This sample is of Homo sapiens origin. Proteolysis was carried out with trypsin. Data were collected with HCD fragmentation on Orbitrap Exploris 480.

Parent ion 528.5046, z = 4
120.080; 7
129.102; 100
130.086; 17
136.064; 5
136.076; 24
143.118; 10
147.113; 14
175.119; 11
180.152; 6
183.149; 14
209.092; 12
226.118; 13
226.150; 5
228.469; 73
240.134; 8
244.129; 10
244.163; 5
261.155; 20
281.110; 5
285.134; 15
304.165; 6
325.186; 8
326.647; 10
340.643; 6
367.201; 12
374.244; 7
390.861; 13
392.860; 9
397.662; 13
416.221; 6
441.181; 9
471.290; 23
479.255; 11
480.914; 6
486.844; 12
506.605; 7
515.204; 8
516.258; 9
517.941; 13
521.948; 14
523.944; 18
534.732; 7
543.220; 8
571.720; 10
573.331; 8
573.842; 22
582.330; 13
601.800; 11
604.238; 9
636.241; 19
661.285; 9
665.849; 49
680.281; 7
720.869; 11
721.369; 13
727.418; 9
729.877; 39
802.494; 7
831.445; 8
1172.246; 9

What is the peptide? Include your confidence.
HFEEHNSM[Oxidation]NELKQPINK (0.99)

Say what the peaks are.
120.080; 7 immonium F
129.102; 100 y1-H2O
130.086; 17 y1-NH3
136.064; 5 ?
136.076; 24 ?
143.118; 10 ?
147.113; 14 y1
175.119; 11 ?
180.152; 6 ?
183.149; 14 ?
209.092; 12 ?
226.118; 13 ?
226.150; 5 ?
228.469; 73 ?
240.134; 8 ?
244.129; 10 y2-NH3
244.163; 5 ?
261.155; 20 y2
281.110; 5 ?
285.134; 15 b2
304.165; 6 ?
325.186; 8 internal-PIN
326.647; 10 ?
340.643; 6 b5(2+)
367.201; 12 ?
374.244; 7 y3
390.861; 13 ?
392.860; 9 ?
397.662; 13 b6(2+)
416.221; 6 ?
441.181; 9 b7(2+)
471.290; 23 y4
479.255; 11 ?
480.914; 6 ?
486.844; 12 ?
506.605; 7 ?
515.204; 8 ?
516.258; 9 ?
517.941; 13 ?
521.948; 14 ?
523.944; 18 ?
534.732; 7 ?
543.220; 8 b4
571.720; 10 b9(2+)
573.331; 8 ?
573.842; 22 ?
582.330; 13 y5-NH3
601.800; 11 ?
604.238; 9 ?
636.241; 19 b10(2+)
661.285; 9 ?
665.849; 49 ?
680.281; 7 b5
720.869; 11 ?
721.369; 13 ?
727.418; 9 ?
729.877; 39 ?
802.494; 7 ?
831.445; 8 ?
1172.246; 9 ?

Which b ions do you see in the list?
b2, b4, b5, b6, b7, b9 and b10.